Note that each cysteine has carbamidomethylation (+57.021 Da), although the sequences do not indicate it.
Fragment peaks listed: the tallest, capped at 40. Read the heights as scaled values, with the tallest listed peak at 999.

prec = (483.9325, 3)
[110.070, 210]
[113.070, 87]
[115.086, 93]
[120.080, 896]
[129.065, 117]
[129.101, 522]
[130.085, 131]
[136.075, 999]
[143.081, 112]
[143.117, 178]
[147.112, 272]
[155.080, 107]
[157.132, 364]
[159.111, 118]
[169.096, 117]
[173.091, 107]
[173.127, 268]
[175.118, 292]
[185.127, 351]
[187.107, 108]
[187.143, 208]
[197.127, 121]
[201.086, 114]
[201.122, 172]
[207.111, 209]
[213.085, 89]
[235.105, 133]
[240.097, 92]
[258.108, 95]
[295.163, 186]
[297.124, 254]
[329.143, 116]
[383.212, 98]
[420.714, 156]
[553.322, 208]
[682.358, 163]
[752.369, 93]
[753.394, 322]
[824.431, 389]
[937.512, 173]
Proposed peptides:
1. LAAEQLAAEGIHAR (prob. 75%)
2. IAAEQLAAEGIHAR (prob. 25%)
Peak assignments (top candidate): 110.07 (Imm-H); 157.13 (a2); 175.12 (y1); 185.13 (b2); 240.10 (int AEG-H2O); 258.11 (int AEG); 329.14 (int AEQ); 383.21 (y3); 553.32 (y5); 682.36 (y6); 753.39 (y7); 824.43 (y8); 937.51 (y9)

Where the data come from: Sample details: organism: human gut metagenome; material: feces (ex vivo cultured gut microbiota). Peptides were generated by digestion with trypsin. Peptides were fragmented with HCD and the spectra were recorded on Orbitrap Exploris 480.